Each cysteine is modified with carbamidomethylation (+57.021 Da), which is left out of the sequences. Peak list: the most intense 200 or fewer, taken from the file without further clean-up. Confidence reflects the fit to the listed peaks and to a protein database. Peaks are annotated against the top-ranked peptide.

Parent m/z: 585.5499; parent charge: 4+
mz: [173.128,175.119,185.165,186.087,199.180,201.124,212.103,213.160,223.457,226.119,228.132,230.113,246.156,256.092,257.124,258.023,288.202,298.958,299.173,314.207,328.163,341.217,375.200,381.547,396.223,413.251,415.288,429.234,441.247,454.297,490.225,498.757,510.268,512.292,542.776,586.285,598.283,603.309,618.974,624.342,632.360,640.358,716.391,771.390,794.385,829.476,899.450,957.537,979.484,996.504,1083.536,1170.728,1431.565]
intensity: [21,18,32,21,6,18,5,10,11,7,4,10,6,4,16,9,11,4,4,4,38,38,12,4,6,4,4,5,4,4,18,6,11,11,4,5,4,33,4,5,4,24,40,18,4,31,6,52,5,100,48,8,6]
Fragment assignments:
173.128	int. IS-CO
175.119	y1+
186.087	int. AN
201.124	int. IS
212.103	int. TQ-H2O
226.119	int. PQ
230.113	int. TQ
257.124	b3+
288.202	y2+
299.173	int. NAI
314.207	int. ISL
328.163	b4+
413.251	a5+
429.234	int. SLLD
441.247	b5+
498.757	y8++
510.268	b6-H2O+
512.292	y4+
624.342	b7-NH3+
640.358	y5+
771.390	y6+
899.450	y7+
979.484	y8-NH3+
996.504	y8+
1083.536	y9+
Proposed peptides: {"AANAISLLDSATQSPQMQSHIR": "99%"}
Formula: C97H163N31O34S; Monoisotopic mass: 2338.1699 Da; Explained intensity: 53%; Bond coverage: 11 of 21; Species: Nitrososphaera viennensis; Measured neutral mass: 2338.170 Da

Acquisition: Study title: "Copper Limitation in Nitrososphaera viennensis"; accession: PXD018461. The sample derives from Nitrososphaera viennensis EN76. Sample conditions: strain: EN76; material: cells; treatment: copper limitation (TETA chelator); time: 13 days; extract: TRIzol protein extract. Cleaved with trypsin. The instrument was Q Exactive Plus. These are deconvoluted peaks, so an ion of higher charge, the precursor included, can appear at its 1+ m/z.